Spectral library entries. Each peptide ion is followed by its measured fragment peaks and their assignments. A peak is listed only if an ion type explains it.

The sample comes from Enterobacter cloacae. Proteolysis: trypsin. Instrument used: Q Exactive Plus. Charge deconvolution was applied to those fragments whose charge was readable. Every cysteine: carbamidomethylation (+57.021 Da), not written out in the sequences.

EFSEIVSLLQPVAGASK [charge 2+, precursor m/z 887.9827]
129.100; 43 (y1-18)
199.071; 143 (internal SE-18)
201.123; 31 (internal SL)
217.082; 145 (internal SE)
234.145; 67 (y2)
242.150; 40 (internal LQ)
243.132; 44 (internal EI)
249.123; 128 (a2)
259.109; 51 (b2-18)
277.118; 91 (b2)
312.154; 43 (internal SEI-18)
325.187; 36 (internal QPV)
330.166; 124 (internal SEI)
346.140; 167 (b3-18)
362.204; 157 (y4)
364.150; 90 (b3)
396.224; 61 (internal QPVA)
429.233; 33 (internal SEIV)
433.241; 221 (y5)
475.183; 216 (b4-18)
477.238; 45 (internal FSEI)
483.256; 60 (internal PVAGAS)
493.193; 198 (b4)
578.284; 83 (a5)
588.266; 128 (b5-18)
606.278; 129 (b5)
611.349; 63 (y7-18)
629.363; 999 (y7)
687.334; 42 (b6-18)
705.349; 48 (b6)
739.413; 72 (y8-18)
740.396; 361 (y8-17)
757.422; 211 (y8)
774.366; 51 (b7-18)
870.506; 480 (y9)
983.591; 192 (y10)
1052.607; 30 (y11-18)
1070.622; 736 (y11)
1169.691; 568 (y12)
1282.778; 126 (y13)
Confidence: 99%

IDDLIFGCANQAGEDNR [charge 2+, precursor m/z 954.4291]
175.119; 47 (y1)
199.181; 17 (internal LI-28)
201.124; 47 (a2)
227.176; 26 (internal LI)
229.119; 79 (b2)
233.166; 16 (internal IF-28)
261.161; 17 (internal IF)
272.135; 15 (y2-17)
289.162; 221 (y2)
316.150; 16 (a3)
342.202; 37 (internal DLI)
344.146; 600 (b3)
365.130; 24 (internal FGC)
404.191; 47 (y3)
429.236; 184 (a4)
439.223; 20 (b4-18)
457.231; 304 (b4)
542.322; 39 (a5)
570.312; 28 (b5)
590.256; 125 (y5)
661.296; 121 (y6)
789.350; 51 (y7)
903.393; 125 (y8)
974.431; 131 (y9)
1134.458; 120 (y10)
1174.449; 26 (y11-17)
1191.483; 632 (y11)
1321.528; 37 (y12-17)
1338.552; 999 (y12)
1451.629; 82 (y13)
Confidence: 99%

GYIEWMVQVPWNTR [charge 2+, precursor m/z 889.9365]
136.076; 69 (immonium Y)
159.092; 50 (immonium W)
175.119; 47 (y1)
193.098; 66 (a2)
215.139; 20 (internal IE-28)
221.093; 105 (b2)
228.135; 19 (internal VQ)
243.134; 72 (internal IE)
276.168; 29 (y2)
290.133; 19 (internal WM-28)
298.119; 23 (internal EW-18)
316.130; 38 (internal EW)
318.127; 37 (internal WM)
334.178; 114 (b3)
390.209; 25 (y3)
398.183; 17 (internal PWN)
417.197; 20 (internal WMV)
429.159; 27 (internal EWM-18)
429.214; 35 (internal IEW)
435.224; 33 (a4)
447.170; 30 (internal EWM)
463.220; 87 (b4)
499.230; 19 (internal PWNT)
546.248; 41 (internal EWMV)
576.290; 40 (y4)
621.308; 48 (a5)
649.302; 75 (b5)
656.317; 102 (y5-17)
673.343; 999 (y5)
755.386; 26 (y6-17)
772.412; 330 (y6)
780.337; 63 (b6)
879.409; 51 (b7)
882.458; 24 (y7-18)
883.447; 69 (y7-17)
900.470; 476 (y7)
982.514; 22 (y8-17)
999.540; 514 (y8)
1007.470; 23 (b8)
1106.536; 20 (b9)
1113.552; 24 (y9-17)
1130.581; 489 (y9)
1316.661; 360 (y10)
1445.703; 174 (y11)
Confidence: 99%